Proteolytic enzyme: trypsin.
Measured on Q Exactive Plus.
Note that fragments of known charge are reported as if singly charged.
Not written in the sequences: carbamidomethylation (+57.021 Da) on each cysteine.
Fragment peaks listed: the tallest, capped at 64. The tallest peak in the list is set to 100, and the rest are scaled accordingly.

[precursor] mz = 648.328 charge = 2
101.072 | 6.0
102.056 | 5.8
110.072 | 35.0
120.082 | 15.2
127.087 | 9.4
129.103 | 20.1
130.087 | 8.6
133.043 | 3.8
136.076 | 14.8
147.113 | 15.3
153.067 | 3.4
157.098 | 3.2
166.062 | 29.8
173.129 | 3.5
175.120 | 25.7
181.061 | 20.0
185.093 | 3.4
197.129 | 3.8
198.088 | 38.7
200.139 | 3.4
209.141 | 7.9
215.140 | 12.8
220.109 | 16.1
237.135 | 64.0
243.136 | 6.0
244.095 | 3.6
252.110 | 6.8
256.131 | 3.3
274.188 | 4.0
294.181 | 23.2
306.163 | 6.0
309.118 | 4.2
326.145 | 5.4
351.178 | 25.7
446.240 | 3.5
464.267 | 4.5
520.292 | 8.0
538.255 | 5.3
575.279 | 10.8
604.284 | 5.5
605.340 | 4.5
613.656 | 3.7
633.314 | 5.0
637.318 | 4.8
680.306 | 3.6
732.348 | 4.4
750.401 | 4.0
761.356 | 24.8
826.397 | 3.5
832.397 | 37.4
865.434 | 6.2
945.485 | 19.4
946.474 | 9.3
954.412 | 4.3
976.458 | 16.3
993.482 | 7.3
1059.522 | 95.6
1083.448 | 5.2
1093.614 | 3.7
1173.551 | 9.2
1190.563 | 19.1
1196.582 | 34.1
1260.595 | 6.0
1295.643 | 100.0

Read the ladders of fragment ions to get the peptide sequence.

From precursor m/z 648.328 and charge 2+, the neutral mass comes to 1294.641 Da.

y series, read from the C-terminus, starting from water plus a proton (19.018):
y1 175.120: +156.102 = R
y? 446.240: +271.120 = a gap consistent with D + R
y? 575.279: +129.039 = E
y? 761.356: +186.077 = W
y? 832.397: +71.041 = A
y? 945.485: +113.088 = L/I
y? 1059.522: +114.037 = N
y? 1196.582: +137.060 = H
Gap from the last y ion to MH+: 99.07 = V

Stepping through the b ions from the N-terminus, beginning from a proton (1.007):
b2 237.135: +236.128 = a gap consistent with H + V
b3 351.178: +114.043 = N
b4 464.267: +113.089 = L/I

These singly charged ions give only part of the sequence: VHNLAWE<gap 271.120>R. Leu and Ile weigh the same, so both are written L.

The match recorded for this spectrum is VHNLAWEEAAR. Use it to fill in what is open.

271.120 Da is EAA, whose residues add up to 271.117.
Total: 1294.642 Da calculated, 1294.641 Da from the precursor.

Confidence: almost certain, 99%
Identified fragments:
102.056  immonium E
110.072  immonium H
175.120  y(1)
209.141  a(2)
237.135  b(2)
252.110  int HN
351.178  b(3)
446.240  y(4)
464.267  b(4)
575.279  y(5)
761.356  y(6)
832.397  y(7)
945.485  y(8)
1059.522  y(9)
1196.582  y(10)